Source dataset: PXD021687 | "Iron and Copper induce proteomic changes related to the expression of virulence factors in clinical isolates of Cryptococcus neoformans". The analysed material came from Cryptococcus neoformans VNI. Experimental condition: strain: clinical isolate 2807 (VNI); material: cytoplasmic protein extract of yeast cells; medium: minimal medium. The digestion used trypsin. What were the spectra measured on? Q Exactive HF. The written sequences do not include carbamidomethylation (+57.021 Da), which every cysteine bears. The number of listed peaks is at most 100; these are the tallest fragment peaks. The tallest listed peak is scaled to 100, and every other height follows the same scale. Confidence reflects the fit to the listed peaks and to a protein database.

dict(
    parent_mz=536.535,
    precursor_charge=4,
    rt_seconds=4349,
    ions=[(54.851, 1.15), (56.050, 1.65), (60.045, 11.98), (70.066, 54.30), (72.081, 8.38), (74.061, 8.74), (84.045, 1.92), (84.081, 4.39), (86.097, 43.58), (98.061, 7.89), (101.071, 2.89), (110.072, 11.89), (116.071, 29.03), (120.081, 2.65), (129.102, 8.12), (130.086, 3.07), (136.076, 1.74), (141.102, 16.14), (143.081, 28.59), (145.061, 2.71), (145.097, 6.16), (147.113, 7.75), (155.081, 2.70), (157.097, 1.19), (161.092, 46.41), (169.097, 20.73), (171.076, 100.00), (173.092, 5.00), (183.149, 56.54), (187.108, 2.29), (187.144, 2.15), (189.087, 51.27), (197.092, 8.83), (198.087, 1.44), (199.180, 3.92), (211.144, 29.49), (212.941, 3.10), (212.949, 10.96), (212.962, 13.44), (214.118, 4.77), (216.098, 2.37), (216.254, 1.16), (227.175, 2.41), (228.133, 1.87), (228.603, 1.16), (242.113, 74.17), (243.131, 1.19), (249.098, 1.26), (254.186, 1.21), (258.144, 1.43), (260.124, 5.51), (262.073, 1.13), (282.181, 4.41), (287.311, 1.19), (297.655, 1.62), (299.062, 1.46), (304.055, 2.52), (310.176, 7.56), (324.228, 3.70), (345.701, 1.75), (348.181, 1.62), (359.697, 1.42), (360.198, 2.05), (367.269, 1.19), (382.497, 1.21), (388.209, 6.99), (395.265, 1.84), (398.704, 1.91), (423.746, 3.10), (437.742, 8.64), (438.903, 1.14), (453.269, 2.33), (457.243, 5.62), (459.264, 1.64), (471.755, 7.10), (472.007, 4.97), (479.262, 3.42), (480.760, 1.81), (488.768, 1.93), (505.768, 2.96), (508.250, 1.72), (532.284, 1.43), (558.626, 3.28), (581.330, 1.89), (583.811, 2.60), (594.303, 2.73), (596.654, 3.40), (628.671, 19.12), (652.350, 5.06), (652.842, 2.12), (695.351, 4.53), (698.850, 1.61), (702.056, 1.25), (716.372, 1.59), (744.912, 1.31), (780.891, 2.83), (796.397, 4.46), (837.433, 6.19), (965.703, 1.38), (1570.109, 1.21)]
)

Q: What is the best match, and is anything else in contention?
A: STAPILEQHGVTITTHFYK (confident, 99%)

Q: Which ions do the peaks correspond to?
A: 60.045 a1, 70.066 imm(P), 72.081 imm(V), 74.061 y1^2, 84.045 imm(E-18), 84.081 imm(K-17), 86.097 imm(L/I), 101.071 imm(Q), 110.072 imm(H), 120.081 imm(F), 129.102 y1-18, 130.086 y1-17, 136.076 imm(Y), 141.102 internal AP-28, 145.097 internal TA-28, 147.113 y1, 155.081 internal TA-18, 157.097 internal GV, 161.092 a2, 169.097 internal AP, 171.076 b2-18, 173.092 internal TA, 183.149 internal PI-28, 189.087 b2, 199.180 internal IL-28, 211.144 internal PI, 227.175 internal IL, 242.113 b3-18, 243.131 internal LE, 258.144 internal GVT, 260.124 b3, 282.181 internal API, 297.655 y4^2, 310.176 y2, 324.228 internal PIL, 348.181 y5^2, 395.265 internal APIL, 398.704 y6^2, 453.269 internal PILE, 457.243 y3, 471.755 y16^4, 472.007 y16^4 M+1, 505.768 y8^2, 508.250 internal LEQH, 558.626 y14^3, 581.330 internal PILEQ, 583.811 y10^2, 594.303 y4, 628.671 y16^3, 695.351 y5, 716.372 y12^2, 780.891 y13^2, 796.397 y6, 837.433 y14^2